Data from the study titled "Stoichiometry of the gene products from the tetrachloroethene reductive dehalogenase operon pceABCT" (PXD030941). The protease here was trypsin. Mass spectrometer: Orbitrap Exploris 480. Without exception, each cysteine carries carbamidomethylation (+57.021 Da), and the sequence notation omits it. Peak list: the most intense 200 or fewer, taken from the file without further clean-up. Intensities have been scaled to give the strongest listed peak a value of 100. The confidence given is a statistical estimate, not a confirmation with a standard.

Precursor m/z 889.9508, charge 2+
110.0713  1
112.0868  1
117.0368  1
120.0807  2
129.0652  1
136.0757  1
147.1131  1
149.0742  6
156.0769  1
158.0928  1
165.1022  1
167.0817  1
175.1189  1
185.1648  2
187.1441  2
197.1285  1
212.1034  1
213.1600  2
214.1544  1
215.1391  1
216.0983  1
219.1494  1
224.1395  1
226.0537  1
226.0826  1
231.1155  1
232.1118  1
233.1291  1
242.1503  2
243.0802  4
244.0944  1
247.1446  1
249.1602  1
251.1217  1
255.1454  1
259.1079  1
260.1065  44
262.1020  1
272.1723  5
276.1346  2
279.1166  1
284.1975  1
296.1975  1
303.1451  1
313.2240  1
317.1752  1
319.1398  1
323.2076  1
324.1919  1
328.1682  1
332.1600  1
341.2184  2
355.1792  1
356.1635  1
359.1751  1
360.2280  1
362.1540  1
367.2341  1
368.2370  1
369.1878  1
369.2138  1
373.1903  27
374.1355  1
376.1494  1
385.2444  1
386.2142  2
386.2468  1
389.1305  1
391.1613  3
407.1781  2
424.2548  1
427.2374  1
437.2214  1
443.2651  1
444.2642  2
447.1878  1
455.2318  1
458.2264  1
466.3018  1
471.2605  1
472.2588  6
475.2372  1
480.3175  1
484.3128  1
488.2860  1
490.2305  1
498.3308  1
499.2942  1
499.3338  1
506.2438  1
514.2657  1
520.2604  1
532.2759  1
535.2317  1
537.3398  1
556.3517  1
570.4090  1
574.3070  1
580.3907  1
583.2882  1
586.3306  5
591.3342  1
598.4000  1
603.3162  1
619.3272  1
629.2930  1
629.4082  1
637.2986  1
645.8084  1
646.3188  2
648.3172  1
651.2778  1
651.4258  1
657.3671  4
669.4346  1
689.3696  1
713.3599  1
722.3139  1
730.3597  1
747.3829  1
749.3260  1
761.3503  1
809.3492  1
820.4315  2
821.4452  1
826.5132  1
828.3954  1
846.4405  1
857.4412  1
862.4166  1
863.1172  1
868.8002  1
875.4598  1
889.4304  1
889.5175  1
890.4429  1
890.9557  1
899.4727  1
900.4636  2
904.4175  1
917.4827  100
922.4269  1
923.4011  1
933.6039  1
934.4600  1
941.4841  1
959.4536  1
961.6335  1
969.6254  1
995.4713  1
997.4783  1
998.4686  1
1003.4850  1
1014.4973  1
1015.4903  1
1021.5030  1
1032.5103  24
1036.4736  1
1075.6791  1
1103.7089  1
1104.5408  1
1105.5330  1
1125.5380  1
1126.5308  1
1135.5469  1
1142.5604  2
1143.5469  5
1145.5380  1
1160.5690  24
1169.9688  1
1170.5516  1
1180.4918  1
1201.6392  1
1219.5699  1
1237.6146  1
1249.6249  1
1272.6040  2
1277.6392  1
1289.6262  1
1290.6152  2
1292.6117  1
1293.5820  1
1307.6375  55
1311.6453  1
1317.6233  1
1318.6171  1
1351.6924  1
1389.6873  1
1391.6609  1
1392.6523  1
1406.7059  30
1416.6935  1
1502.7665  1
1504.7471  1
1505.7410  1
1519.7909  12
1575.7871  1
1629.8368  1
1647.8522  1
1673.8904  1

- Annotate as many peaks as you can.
  y1: 175.1189
y2: 272.1723
y3: 386.2142
y4: 499.2942
y5: 586.3306
y6: 657.3671
y7: 820.4315
y8: 917.4827
y9: 1032.5103
y10: 1160.5690
y11: 1307.6375
y12: 1406.7059
y13: 1519.7909
y14: 1647.8522
b2: 260.1065
b3: 373.1903
b4: 472.2588
b5: 619.3272
b6: 747.3829
b7: 862.4166
y1-NH3: 158.0928
y2-NH3: 255.1454
y3-NH3: 369.1878
y8-H2O: 899.4727
y8-NH3: 900.4636
y9-H2O: 1014.4973
y9-NH3: 1015.4903
y10-H2O: 1142.5604
y10-NH3: 1143.5469
y11-H2O: 1289.6262
y11-NH3: 1290.6152
y11-NH3²⁺: 645.8084
y12-NH3: 1389.6873
y13-NH3: 1502.7665
y14-H2O: 1629.8368
b2-NH3: 243.0802
b3-H2O: 355.1792
b3-NH3: 356.1635
b4-NH3: 455.2318
b6-NH3: 730.3597
a2: 232.1118
a4: 444.2642
a5: 591.3342
int(IV-CO): 185.1648
int(NP): 212.1034
int(IV): 213.1600
int(QI-CO): 214.1544
int(QD-CO): 216.0983
int(VF-CO): 219.1494
int(QI): 242.1503
int(QD): 244.0944
int(VF): 247.1446
int(FQ): 276.1346
int(PYA): 332.1600
int(QIV): 341.2184
int(IVF): 360.2280
int(DPY): 376.1494
int(FQD): 391.1613
int(DPYA): 447.1878
int(QIVF): 488.2860
int(VFQD): 490.2305
int(PYASL): 532.2759
int(PYASLN): 646.3188
imm(R-NH3): 112.0868
imm(F): 120.0807
imm(Y): 136.0757

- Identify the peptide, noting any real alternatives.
  MQIVFQDPYASLNPR (99%)

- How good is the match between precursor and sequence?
  theoretical_mz=889.9483; error=+2.8 ppm.

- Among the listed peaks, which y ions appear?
  y1, y2, y3, y4, y5, y6, y7, y8, y9, y10, y11, y12, y13 and y14.

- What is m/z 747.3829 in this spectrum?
  That peak, m/z 747.3829, is b6: the first 6 residues (MQIVFQ), charge 1+.

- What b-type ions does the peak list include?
  b2, b3, b4, b5, b6 and b7.